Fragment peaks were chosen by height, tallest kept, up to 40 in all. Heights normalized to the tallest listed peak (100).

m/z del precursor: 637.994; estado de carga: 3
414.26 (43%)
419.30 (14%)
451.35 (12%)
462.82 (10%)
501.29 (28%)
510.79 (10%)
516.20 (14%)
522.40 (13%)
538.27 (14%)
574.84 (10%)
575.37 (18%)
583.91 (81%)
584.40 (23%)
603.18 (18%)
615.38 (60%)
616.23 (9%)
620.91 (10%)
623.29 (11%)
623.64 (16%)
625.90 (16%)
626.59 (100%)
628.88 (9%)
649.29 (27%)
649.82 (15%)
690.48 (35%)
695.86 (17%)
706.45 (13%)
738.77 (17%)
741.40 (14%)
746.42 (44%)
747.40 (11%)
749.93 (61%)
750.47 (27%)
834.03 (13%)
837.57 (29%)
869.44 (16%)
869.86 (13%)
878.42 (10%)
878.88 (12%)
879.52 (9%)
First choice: (tmtpro)-LNSAFSNQMNSPAAR [0.99]
PTMs: a TMTpro tag on the N-terminus
Formula: C74[13C]7H131N23[15N]2O26S
Monoisotopic mass: 1910.9593 Da
Explained intensity: 53%
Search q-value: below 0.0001
Source protein: DUF676 domain-containing protein (KY5_3666, A0A291QB45)
Position in protein: 198-212
Ions assigned: 414.26 [y4], 501.29 [y5], 538.27 [y10^2+], 583.91 [b8^2+], 615.38 [y6], 616.23 [y6 iso1], 649.29 [b9^2+], 690.48 [b4], 706.45 [b10^2+], 746.42 [y7], 747.40 [y7 iso1], 749.93 [b11^2+], 834.03 [b13^2+], 837.57 [b5], 869.44 [b14^2+]

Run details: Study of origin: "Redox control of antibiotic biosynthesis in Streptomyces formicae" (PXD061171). The sample originates from Streptomyces formicae. Experimental condition: material: whole-cell biomass; medium: SFM agar; time: 5 days growth. Peptides were produced with trypsin as the protease. Mass spectrometer Orbitrap Eclipse, fragmentation CID. MS2 resolution: low (0.5 m/z tolerance).